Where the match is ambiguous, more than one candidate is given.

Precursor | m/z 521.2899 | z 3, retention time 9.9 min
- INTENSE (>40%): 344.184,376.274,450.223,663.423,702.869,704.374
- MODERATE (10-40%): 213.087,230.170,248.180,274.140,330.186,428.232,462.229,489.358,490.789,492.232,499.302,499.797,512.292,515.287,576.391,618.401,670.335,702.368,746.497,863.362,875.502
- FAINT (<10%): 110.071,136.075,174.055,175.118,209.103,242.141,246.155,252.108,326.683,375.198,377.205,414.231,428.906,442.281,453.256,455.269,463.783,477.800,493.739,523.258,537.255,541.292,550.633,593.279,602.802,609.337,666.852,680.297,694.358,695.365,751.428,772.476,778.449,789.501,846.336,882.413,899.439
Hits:
1) (+229.16)-DRGEPDSSLK(+229.16) (99%)
Modifications: a TMT 6/10/11-plex tag on the N-terminus and a TMT 6/10/11-plex tag on K10
Calculated monoisotopic mass: 1560.8513 Da
Intensity explained: 46%
Cleavages seen: 7 of 9
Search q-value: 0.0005
Species: Chaetomium thermophilum
Precursor neutral mass: 1560.848 Da
Order taken from the database: R2-E4
Assignments:
213.087 → internal PD
230.170 → tag ion
344.184 → b4 2+
376.274 → y1
450.223 → b6 2+
489.358 → y2
493.739 → b7 2+
515.287 → precursor-H2O 3+
537.255 → b8 2+
541.292 → b3-NH3
576.391 → y3
609.337 → y9 2+
663.423 → y4
670.335 → b4-NH3
778.449 → y5
875.502 → y6
882.413 → b6-NH3
899.439 → b6

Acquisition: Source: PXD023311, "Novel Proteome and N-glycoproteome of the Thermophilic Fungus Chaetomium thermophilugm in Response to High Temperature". Sample from Thermochaetoides thermophila. The enzyme used for digestion was trypsin. The measurements used Q Exactive Plus as the mass spectrometer and HCD for fragmentation.